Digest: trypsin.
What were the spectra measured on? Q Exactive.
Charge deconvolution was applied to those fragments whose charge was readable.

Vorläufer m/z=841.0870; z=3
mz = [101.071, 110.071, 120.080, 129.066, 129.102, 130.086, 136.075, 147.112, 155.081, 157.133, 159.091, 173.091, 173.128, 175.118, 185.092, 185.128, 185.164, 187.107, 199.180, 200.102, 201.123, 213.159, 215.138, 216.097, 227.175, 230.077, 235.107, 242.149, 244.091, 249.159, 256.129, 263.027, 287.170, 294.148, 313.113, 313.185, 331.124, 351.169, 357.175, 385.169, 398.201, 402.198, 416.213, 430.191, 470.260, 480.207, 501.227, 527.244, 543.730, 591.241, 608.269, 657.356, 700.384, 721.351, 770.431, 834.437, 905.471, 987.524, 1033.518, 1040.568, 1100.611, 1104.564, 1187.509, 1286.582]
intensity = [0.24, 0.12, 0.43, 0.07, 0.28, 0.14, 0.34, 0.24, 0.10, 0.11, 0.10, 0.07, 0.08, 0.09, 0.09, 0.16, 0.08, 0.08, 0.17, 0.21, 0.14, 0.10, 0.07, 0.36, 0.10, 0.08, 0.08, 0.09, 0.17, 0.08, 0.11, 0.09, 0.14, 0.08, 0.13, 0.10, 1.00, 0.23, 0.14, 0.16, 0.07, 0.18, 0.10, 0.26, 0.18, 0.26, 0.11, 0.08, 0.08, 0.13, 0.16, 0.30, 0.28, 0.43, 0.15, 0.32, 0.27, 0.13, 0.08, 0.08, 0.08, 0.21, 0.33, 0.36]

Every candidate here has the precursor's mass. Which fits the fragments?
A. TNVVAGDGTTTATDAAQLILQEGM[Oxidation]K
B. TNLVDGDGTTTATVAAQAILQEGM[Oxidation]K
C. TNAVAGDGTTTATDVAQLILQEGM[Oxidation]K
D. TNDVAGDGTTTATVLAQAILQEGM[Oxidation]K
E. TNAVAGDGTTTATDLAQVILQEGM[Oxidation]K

(D)
b and y ions matched in the spectrum: 8 for A, 11 for B, 8 for C, 14 for D and 8 for E.

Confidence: 99%
Assigned peaks: 101.071 [Q immonium] | 129.066 [AG internal] | 129.102 [y1-H2O] | 130.086 [y1-NH3] | 147.112 [y1] | 155.081 [TA-H2O internal] | 157.133 [LA-CO internal] | 173.091 [TA internal] | 173.128 [TV-CO internal] | 185.128 [LA internal] | 185.164 [VL-CO internal] | 199.180 [IL-CO internal] | 200.102 [AQ internal] | 201.123 [TV internal] | 213.159 [VL internal] | 216.097 [b2] | 227.175 [IL internal] | 230.077 [ND internal] | 242.149 [LQ internal] | 244.091 [AGD internal] | 287.170 [y3-CH4SO] | 294.148 [y2] | 313.113 [b3-H2O] | 313.185 [LAQ internal] | 331.124 [b3] | 351.169 [y3] | 402.198 [a4] | 416.213 [y4-CH4SO] | 430.191 [b4] | 480.207 [y4] | 501.227 [b5] | 591.241 [y5-NH3] | 608.269 [y5] | 657.356 [y6-CH4SO] | 700.384 [y13-H2O++] | 721.351 [y6] | 834.437 [y7] | 905.471 [y8] | 1033.518 [y9] | 1040.568 [y10-CH4SO] | 1104.564 [y10] | 1187.509 [b13-H2O] | 1286.582 [b14-H2O]